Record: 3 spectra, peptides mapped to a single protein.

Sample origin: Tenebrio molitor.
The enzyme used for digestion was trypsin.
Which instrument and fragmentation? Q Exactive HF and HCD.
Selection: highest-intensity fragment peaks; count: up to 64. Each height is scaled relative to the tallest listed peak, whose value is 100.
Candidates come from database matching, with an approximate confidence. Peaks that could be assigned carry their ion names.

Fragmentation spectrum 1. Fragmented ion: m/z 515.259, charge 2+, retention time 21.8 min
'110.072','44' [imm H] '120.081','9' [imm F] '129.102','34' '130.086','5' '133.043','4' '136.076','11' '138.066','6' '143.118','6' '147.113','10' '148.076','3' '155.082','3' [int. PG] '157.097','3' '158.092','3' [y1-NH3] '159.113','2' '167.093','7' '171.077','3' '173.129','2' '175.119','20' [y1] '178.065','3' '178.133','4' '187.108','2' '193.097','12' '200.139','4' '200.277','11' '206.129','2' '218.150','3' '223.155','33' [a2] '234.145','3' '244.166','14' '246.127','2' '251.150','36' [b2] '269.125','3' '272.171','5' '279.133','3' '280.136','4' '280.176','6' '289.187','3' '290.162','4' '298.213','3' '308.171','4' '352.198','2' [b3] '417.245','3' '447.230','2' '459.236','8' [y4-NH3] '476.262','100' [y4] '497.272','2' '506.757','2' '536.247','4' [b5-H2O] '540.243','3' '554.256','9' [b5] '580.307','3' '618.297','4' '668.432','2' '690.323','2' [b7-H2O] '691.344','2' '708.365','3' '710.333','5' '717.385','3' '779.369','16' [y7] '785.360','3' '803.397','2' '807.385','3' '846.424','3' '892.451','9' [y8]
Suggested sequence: HLTSDPGFR
Assignment confidence: 99%
Other contenders: none

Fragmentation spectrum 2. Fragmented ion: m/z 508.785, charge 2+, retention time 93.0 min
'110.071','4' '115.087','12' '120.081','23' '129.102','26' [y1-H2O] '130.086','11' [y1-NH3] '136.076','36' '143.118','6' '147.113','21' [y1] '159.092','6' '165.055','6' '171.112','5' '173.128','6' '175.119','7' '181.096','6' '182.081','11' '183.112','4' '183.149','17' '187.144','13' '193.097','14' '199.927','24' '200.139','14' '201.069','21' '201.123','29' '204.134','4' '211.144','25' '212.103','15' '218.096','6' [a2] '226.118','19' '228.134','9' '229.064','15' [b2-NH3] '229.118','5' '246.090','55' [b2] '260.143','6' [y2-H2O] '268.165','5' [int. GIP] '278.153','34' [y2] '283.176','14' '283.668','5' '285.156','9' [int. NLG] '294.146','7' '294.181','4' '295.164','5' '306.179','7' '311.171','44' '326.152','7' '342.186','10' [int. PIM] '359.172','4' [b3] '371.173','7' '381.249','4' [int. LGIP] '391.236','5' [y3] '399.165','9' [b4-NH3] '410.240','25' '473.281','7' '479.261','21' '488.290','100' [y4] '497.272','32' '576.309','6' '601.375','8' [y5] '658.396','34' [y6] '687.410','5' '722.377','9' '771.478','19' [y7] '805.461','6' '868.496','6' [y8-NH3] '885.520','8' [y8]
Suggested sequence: MNLGIPIMK
Assignment confidence: 99%
Other contenders: none

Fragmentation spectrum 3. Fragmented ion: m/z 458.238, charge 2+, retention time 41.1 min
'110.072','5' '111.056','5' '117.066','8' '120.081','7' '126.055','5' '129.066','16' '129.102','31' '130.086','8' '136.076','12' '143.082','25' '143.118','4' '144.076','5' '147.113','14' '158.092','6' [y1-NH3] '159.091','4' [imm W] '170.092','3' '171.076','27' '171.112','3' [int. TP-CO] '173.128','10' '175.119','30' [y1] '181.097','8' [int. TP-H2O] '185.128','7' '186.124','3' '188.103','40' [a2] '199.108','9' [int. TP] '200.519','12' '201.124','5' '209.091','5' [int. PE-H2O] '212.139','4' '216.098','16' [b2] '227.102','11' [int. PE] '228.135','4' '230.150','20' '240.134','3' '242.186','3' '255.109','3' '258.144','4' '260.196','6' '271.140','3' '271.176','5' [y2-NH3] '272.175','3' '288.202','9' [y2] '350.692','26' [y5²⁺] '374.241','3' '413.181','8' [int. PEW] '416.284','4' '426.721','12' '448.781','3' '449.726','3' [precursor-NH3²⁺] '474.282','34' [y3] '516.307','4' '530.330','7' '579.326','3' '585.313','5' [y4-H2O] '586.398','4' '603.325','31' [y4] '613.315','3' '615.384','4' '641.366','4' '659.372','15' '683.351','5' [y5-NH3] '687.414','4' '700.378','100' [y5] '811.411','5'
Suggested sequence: NTPEWIR
Assignment confidence: 99%
Other contenders: none

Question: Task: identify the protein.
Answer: Uncharacterized protein (GEV33_006484, A0A8J6LE66).